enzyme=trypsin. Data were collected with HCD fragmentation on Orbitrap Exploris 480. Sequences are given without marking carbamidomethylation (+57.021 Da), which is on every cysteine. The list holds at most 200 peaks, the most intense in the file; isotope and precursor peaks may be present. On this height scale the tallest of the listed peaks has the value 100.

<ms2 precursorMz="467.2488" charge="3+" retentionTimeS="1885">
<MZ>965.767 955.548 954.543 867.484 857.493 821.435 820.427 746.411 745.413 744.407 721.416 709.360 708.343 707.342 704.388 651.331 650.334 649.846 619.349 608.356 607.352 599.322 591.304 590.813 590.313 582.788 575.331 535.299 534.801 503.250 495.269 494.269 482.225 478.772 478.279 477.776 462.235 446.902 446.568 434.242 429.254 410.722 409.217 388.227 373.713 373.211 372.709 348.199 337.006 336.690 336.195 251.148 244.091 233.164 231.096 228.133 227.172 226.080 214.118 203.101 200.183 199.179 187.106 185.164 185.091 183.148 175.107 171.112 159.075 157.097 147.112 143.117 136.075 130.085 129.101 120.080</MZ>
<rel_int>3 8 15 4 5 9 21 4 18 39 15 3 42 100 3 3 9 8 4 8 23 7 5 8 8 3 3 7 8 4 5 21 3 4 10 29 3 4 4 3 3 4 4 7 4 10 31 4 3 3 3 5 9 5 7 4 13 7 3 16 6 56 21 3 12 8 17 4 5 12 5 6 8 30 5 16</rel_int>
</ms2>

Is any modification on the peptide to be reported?
No reportable modification.

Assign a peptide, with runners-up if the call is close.
TTENPIHITAFR
Confidence: 99%

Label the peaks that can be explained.
494.269 -> y4, 607.352 -> y5 +I, 744.407 -> y6 +H, 372.709 -> y6++, 857.493 -> y7 +I, 429.254 -> y7++, 954.543 -> y8 +P, 477.776 -> y8++, 534.801 -> y9++ +N, 599.322 -> y10++ +E, 649.846 -> y11++ +T, 203.101 -> b2 +TT, 590.313 -> y10-H2O++, 185.091 -> b2-H2O, 175.107 -> a2, 348.199 -> int(PIH), 120.080 -> immonium F, 373.211 -> y6++ isotope, 373.713 -> y6++ 2nd isotope, 478.279 -> y8++ isotope, 495.269 -> y4 isotope, 535.299 -> y9++ isotope, 590.813 -> y10-H2O++ isotope, 608.356 -> y5 isotope, 745.413 -> y6 isotope, 746.411 -> y6 2nd isotope, 955.548 -> y8 isotope

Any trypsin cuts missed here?
It has none.